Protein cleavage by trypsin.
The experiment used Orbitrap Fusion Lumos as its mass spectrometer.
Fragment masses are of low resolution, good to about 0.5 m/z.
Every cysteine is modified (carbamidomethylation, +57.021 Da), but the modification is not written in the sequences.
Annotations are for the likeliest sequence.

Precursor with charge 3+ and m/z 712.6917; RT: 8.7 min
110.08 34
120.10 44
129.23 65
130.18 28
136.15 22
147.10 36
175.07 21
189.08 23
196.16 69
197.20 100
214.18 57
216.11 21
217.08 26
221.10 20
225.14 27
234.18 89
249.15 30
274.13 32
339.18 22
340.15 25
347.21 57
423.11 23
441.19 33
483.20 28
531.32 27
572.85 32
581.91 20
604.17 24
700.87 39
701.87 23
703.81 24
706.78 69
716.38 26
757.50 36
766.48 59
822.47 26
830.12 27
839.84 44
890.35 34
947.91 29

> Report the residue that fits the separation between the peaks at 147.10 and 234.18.
The gap equals 87.08 and corresponds to serine (S), which has a residue mass of 87.03.

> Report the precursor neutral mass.
With 1.00728 as the proton mass, (m/z − 1.00728) × 3 = 2135.053 Da.

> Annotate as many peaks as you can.
Imm-H = 110.08 | Imm-F = 120.10 | y1-H2O = 129.23 | Imm-Y = 136.15 | y1 = 147.10 | a2 = 214.18 | y2-H2O = 216.11 | y2-NH3 = 217.08 | b2-NH3 = 225.14 | y2 = 234.18 | b3-H2O = 339.18 | b3-NH3 = 340.15 | y3 = 347.21 | b4-NH3 = 441.19 | y5 = 531.32 | y10²⁺ = 572.85 | p-H2O³⁺ = 706.78 | b6-H2O = 716.38 | y13²⁺ = 766.48 | y7 = 822.47 | b14-H2O²⁺ = 830.12 | y14²⁺ = 839.84 | y15²⁺ = 890.35 | y16²⁺ = 947.91

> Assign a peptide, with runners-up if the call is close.
QLDTFEEEHGKYQALLSK
Conf.: confident, 99%
Other candidates: nothing close

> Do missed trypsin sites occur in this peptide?
Total missed: 1 (after K11).